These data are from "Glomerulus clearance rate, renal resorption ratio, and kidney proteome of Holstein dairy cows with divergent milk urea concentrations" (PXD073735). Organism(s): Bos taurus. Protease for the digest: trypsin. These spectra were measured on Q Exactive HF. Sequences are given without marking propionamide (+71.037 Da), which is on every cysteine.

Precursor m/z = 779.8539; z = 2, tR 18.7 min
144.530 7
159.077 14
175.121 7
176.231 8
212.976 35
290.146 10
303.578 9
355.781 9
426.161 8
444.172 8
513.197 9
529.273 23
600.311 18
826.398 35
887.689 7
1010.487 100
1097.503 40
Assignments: 175.121 = y1 +R | 290.146 = y2 +D | 529.273 = y5 +PAA | 600.311 = y6 +A | 826.398 = y8 +PE | 1010.487 = y10 +PS | 1097.503 = y11 +S | 159.077 = b2 +SA | 444.172 = b5-H2O
Proposed peptide: SASSESPSPEAPAADR
Match confidence: 0.99
Theoretical neutral mass: 1557.6907 Da
Bond coverage: 8 of 15
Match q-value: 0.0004
Species: Bos taurus
Measured neutral mass: 1557.693 Da
Specificity: one end was not made by the enzyme